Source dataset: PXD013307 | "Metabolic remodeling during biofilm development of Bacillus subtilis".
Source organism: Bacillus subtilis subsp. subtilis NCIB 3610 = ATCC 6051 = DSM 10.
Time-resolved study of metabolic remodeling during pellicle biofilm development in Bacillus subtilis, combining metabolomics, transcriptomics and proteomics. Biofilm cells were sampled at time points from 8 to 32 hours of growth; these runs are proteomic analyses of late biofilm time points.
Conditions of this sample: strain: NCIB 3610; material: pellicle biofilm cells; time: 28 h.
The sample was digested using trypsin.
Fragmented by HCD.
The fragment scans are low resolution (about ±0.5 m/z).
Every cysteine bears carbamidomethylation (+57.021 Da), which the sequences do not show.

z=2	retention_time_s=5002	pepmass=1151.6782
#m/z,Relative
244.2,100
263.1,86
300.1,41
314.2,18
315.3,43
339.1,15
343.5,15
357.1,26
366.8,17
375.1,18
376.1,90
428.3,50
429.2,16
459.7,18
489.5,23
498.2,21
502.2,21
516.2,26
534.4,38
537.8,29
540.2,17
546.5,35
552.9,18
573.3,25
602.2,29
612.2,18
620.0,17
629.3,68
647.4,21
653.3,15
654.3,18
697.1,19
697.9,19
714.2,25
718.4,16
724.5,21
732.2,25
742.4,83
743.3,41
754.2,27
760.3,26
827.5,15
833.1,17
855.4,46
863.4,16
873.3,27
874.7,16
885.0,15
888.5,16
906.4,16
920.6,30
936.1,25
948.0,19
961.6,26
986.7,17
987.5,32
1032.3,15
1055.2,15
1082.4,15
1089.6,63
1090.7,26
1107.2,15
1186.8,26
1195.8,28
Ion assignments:
244.2	y(2)
263.1	b(2)
315.3	y(3)
376.1	b(3)
428.3	y(4)
429.2	y(4) isotope
546.5	b(5)
629.3	b(6)-H2O
647.4	b(6)
742.4	b(7)-H2O
743.3	b(7)-H2O isotope
855.4	b(8)-H2O
961.6	y(9)
987.5	b(10)
1089.6	y(11)
1090.7	y(11) isotope
1195.8	b(12)-H2O
Assignment: DFLIGTLIGGIIGATTALFLAPK [0.99]
Mods: none | Error: +3.1 ppm | Share of listed intensity explained: 47% | Bond coverage: 10 of 22 | Organism: Bacillus subtilis